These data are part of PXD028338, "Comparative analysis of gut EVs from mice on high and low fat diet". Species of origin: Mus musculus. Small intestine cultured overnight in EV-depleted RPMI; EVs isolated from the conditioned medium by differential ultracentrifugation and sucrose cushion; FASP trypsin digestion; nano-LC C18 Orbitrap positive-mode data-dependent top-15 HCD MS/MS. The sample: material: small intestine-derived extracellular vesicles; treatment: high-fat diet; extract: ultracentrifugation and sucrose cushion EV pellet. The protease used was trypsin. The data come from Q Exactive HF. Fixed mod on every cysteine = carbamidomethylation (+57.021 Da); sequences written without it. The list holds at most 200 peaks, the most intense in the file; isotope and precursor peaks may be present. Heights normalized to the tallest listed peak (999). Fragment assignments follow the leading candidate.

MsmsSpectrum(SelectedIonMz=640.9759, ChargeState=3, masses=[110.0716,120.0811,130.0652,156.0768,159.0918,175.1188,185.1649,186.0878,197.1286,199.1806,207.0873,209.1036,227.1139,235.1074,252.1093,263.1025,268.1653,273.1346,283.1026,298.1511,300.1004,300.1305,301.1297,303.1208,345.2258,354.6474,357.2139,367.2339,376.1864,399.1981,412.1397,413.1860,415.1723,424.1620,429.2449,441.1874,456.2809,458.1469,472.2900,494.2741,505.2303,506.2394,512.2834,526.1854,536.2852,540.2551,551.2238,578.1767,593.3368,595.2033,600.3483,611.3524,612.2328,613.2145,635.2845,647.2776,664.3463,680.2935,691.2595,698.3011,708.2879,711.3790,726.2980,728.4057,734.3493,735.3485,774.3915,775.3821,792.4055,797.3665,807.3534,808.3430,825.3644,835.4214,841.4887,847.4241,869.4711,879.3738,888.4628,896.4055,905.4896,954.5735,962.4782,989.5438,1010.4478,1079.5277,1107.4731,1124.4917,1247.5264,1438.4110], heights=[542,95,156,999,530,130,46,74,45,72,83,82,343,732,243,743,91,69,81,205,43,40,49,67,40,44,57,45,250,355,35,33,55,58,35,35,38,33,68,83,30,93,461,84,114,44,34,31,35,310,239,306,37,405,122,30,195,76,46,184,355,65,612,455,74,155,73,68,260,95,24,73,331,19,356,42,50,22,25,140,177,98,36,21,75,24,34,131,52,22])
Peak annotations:
mz,ion
156.0768,y1
227.1139,y2
298.1511,y3
399.1981,y4
512.2834,y5
611.3524,y6
252.1093,b2
412.1397,b3
526.1854,b5
613.2145,b6
726.2980,b7
825.3644,b8
413.1860,b8^2+
896.4055,b9
1010.4478,b10
1124.4917,b11
209.1036,y2-H2O
494.2741,y5-H2O
593.3368,y6-H2O
1079.5277,y10-NH3
595.2033,b6-H2O
708.2879,b7-H2O
354.6474,b7-H2O^2+
807.3534,b8-H2O
808.3430,b8-NH3
879.3738,b9-NH3
1107.4731,b11-NH3
647.2776,b12-NH3^2+
698.3011,a7
186.0878,AN internal
273.1346,NW-CO internal
300.1305,ANN internal
301.1297,NW internal
357.2139,GSLV internal
415.1723,NNW internal
110.0716,immonium H
159.0918,immonium W
Candidates, best first:
1. HNCGGSLVANNWVLTAAH	99%
PTMs: only the fixed ones | Chemical formula: C82H125N27O25S | Monoisotopic mass: 1919.9061 Da | Error: -0.1 ppm | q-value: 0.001 | Species: Mus musculus | Specificity: one end was not made by the enzyme